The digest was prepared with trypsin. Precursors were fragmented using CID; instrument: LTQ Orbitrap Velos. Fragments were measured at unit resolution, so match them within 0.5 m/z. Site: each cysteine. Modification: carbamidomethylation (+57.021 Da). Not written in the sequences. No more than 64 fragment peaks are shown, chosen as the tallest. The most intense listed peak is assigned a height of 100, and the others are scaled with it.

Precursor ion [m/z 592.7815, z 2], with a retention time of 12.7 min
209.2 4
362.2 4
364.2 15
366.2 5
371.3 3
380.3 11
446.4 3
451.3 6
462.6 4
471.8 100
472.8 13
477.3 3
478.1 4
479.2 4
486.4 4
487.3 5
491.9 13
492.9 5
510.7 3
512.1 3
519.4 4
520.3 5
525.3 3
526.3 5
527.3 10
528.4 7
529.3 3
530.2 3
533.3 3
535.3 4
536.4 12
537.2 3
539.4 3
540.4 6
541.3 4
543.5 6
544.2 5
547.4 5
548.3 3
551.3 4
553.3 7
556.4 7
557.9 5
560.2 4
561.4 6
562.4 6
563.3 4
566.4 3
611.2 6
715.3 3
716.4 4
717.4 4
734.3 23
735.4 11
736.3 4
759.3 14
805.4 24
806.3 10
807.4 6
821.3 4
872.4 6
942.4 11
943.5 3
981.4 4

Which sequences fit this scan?
1. IEHACPICGK 99%

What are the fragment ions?
471.8: y(8)(2+), 805.4: y(7), 734.3: y(6), 364.2: y(3), 536.4: y(9)(2+), 942.4: y(8), 735.4: y(6) M+1, 380.3: b(3), 806.3: y(7) M+1, 527.3: y(9)-H2O(2+), 451.3: b(4), 611.2: b(5), 821.3: b(7), 717.4: y(6)-NH3, 981.4: b(8), 362.2: b(3)-H2O, 477.3: y(4), 943.5: y(8) M+1

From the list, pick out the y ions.
y3, y4, y6, y7, y8 and y9.